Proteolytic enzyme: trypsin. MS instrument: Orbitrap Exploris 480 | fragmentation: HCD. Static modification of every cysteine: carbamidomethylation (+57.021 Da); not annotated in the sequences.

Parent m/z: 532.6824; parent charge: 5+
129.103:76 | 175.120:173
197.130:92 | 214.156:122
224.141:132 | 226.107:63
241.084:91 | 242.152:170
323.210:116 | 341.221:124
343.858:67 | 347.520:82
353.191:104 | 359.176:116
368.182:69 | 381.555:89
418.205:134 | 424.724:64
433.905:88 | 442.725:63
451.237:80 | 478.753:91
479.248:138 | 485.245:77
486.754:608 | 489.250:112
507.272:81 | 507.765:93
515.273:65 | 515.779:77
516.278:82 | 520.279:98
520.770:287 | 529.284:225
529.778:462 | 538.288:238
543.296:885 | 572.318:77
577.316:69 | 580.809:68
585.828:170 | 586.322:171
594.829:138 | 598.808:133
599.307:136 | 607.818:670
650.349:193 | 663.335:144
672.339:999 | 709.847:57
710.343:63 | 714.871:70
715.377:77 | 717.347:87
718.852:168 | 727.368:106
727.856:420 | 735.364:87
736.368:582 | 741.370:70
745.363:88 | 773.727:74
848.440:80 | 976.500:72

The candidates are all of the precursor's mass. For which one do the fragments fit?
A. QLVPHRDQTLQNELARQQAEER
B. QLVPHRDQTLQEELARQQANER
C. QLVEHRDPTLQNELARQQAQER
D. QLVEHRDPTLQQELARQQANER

Choice B, QLVPHRDQTLQEELARQQANER. Matched b and y ions: 9 for A, 16 for B, 4 for C and 11 for D.

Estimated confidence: very high, 99%
Peak assignments: y1 = 175.120 | internal VP = 197.130 | a2 = 214.156 | b2-H2O = 224.141 | b2 = 242.152 | b3-H2O = 323.210 | b3 = 341.221 | y3 = 418.205 | y7-NH3^2+ = 442.725 | y7^2+ = 451.237 | b8-H2O^2+ = 478.753 | b8-NH3^2+ = 479.248 | y8^2+ = 486.754 | y4 = 489.250 | b9-NH3^2+ = 529.778 | b9^2+ = 538.288 | y9^2+ = 543.296 | b10-H2O^2+ = 585.828 | b10-NH3^2+ = 586.322 | b10^2+ = 594.829 | y10-H2O^2+ = 598.808 | y10-NH3^2+ = 599.307 | y10^2+ = 607.818 | b11-NH3^2+ = 650.349 | y11-H2O^2+ = 663.335 | y11^2+ = 672.339 | b12-NH3^2+ = 714.871 | b12-NH3^2+ 13C = 715.377 | y12-H2O^2+ = 727.368 | y12-NH3^2+ = 727.856 | y12^2+ = 736.368 | y18^3+ = 741.370 | y6 = 745.363 | y19^3+ = 773.727